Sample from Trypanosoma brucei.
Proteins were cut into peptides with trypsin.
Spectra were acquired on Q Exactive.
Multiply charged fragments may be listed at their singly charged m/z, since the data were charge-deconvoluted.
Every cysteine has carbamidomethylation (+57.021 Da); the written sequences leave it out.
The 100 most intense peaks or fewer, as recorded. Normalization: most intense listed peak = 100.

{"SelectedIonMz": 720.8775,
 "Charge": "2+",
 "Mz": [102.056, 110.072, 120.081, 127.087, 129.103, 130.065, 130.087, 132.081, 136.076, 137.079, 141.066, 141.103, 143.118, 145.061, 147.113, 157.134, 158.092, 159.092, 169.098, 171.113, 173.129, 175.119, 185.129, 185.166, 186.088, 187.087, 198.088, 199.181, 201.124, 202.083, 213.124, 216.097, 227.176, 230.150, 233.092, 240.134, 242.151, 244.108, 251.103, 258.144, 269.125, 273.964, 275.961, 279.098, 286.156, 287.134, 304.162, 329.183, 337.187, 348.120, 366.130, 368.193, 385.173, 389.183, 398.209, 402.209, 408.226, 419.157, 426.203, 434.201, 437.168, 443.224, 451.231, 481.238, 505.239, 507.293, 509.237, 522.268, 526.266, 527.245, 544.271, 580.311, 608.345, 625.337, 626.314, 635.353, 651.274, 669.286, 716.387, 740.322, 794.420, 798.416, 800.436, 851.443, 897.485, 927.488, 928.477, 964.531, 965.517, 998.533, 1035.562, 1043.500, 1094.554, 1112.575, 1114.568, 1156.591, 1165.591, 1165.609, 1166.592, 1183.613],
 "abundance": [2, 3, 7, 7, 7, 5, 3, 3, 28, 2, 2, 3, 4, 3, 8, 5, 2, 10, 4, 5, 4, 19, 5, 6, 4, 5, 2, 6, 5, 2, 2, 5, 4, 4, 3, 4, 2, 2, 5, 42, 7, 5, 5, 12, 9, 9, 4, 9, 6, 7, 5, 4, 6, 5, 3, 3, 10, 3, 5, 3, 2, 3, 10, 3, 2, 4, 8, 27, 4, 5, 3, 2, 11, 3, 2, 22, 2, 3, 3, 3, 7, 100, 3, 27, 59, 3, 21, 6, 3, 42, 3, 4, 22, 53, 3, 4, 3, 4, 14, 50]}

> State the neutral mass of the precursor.
1439.740 Da, found by subtracting 1.00728 from the m/z and multiplying the difference by 2.

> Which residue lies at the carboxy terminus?
Arginine, written R.

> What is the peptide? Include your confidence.
SGIANTVYIAFER
Probability: 99%

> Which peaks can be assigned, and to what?
  175.119 y1
  304.162 y2
  451.231 y3
  522.268 y4
  635.353 y5
  798.416 y6
  897.485 y7
  998.533 y8
  1112.575 y9
  1183.613 y10
  145.061 b2
  258.144 b3
  329.183 b4
  443.224 b5
  544.271 b6
  158.092 y1-NH3
  287.134 y2-NH3
  434.201 y3-NH3
  505.239 y4-NH3
  1165.609 y10-H2O
  1166.592 y10-NH3
  240.134 b3-H2O
  426.203 b5-NH3
  526.266 b6-H2O
  527.245 b6-NH3
  625.337 b7-H2O
  626.314 b7-NH3
  230.150 a3
  143.118 int GI-CO
  157.134 int IA-CO
  171.113 int GI
  173.129 int TV-CO
  185.129 int IA
  186.088 int AN
  198.088 int NT-H2O
  201.124 int TV
  216.097 int NT
  242.151 int GIA
  102.056 immonium E
  120.081 immonium F
  136.076 immonium Y
  137.079 immonium Y isotope

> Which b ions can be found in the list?
b2, b3, b4, b5 and b6.